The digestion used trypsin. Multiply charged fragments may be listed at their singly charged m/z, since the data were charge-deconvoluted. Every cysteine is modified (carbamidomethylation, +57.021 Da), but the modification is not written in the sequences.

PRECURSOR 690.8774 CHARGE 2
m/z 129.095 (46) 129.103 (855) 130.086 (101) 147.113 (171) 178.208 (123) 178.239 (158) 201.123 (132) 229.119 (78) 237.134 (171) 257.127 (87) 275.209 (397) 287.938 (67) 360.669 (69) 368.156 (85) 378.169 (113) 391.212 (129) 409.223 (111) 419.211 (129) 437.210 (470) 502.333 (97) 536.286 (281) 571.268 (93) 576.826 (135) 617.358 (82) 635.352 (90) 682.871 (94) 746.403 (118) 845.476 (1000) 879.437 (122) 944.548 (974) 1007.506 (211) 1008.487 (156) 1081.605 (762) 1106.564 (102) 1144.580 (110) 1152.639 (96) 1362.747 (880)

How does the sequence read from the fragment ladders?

At charge 2+, a precursor m/z of 690.8774 gives a neutral mass of 1379.740 Da.

y series from the C-terminal end, starting value H2O + H+ (19.018):
y1 147.113: +128.095 = K
y2 275.209: +128.096 = K
y4 502.333: +227.124 = a gap, perhaps A + R, or L/I + N, or Q + V
y5 617.358: +115.025 = D
y6 746.403: +129.045 = E
y7 845.476: +99.073 = V
y8 944.548: +99.072 = V
y9 1081.605: +137.057 = H
y10 1152.639: +71.034 = A
End of the y ladder to MH+: 228.11 = a gap, perhaps D + L/I, or E + V, or M + P

b series, reading in from the N-terminus, initial value a proton (1.007):
b2 229.119: +228.112 = a gap, perhaps D + L/I, or E + V, or M + P
b4 437.210: +208.091 = a gap, perhaps A + H
b5 536.286: +99.076 = V
b6 635.352: +99.066 = V
b8 879.437: +244.085 = a gap, perhaps D + E, or M(+15.99) + P
b10 1106.564: +227.127 = a gap, perhaps A + R, or L/I + N, or Q + V
Beyond the last b ion, up to the whole peptide (MH+, less water): 256.17 = a gap, perhaps K + K, or K + Q

These singly charged ions give only part of the sequence: <228.112>AHVVED<227.127>KK.

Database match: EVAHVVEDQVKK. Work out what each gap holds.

Gap 228.112 -> EV (228.111)
Gap 227.127 -> QV (227.127)
Peptide mass: 1379.741 Da (calculated).

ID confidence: confident
Matched peaks:
m/z 129.103: y1-H2O
m/z 130.086: y1-NH3
m/z 147.113: y1
m/z 201.123: a2
m/z 229.119: b2
m/z 237.134: internal HV
m/z 275.209: y2
m/z 409.223: a4
m/z 419.211: b4-H2O
m/z 437.210: b4
m/z 502.333: y4
m/z 536.286: b5
m/z 576.826: y10²⁺
m/z 617.358: y5
m/z 635.352: b6
m/z 746.403: y6
m/z 845.476: y7
m/z 879.437: b8
m/z 944.548: y8
m/z 1081.605: y9
m/z 1106.564: b10
m/z 1152.639: y10